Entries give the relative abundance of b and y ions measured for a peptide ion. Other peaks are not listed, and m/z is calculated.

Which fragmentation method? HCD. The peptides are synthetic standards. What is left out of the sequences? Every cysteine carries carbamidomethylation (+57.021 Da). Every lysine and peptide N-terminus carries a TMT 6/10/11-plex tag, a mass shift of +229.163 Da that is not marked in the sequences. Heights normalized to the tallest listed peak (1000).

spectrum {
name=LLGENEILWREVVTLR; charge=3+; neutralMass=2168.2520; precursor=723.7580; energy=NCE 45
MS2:
175.1190=1000 (y1) / 288.2030=110 (y2) / 343.2543=630 (b1) / 389.2507=100 (y3)
436.7693=20 (y7 2+) / 456.3383=330 (b2) / 488.3191=110 (y4) / 513.3598=280 (b3)
529.8089=30 (y8 2+) / 586.3510=30 (y9 2+) / 587.3875=200 (y5) / 642.4024=470 (b4)
642.8929=80 (y10 2+) / 716.4301=250 (y6) / 727.4219=80 (b10 2+) / 756.4453=540 (b5)
764.4357=60 (y12 2+) / 791.9432=130 (b11 2+) / 841.4774=90 (b12 2+) / 885.4879=670 (b6)
891.0116=20 (b13 2+) / 914.0098=50 (y15 2+) / 998.0775=30 (b15 2+) / 998.5720=300 (b7)
1058.6106=10 (y8) / 1111.6560=190 (b8) / 1297.7354=40 (b9)
}

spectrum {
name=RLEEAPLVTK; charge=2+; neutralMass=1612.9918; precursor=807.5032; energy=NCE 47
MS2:
376.2757=1000 (y1) / 386.2713=850 (b1) / 414.7425=80 (b5 2+) / 463.2689=200 (b6 2+)
477.3234=740 (y2) / 499.3554=120 (b2) / 519.8109=70 (b7 2+) / 576.3918=260 (y3)
628.3979=620 (b3) / 689.4759=60 (y4) / 757.4406=750 (b4) / 786.5287=310 (y5)
828.4777=190 (b5) / 857.5658=60 (y6) / 1038.6145=90 (b7)
}

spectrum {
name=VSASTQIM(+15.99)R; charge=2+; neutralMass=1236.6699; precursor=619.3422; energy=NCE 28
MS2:
175.1190=701 (y1) / 329.2386=680 (b1) / 416.2707=206 (b2) / 487.3078=196 (b3)
574.3398=351 (b4) / 675.3875=237 (b5) / 751.3767=52 (y6) / 803.4460=1000 (b6)
822.4138=52 (y7) / 909.4459=278 (y8) / 916.5301=454 (b7) / 1063.5656=124 (b8)
}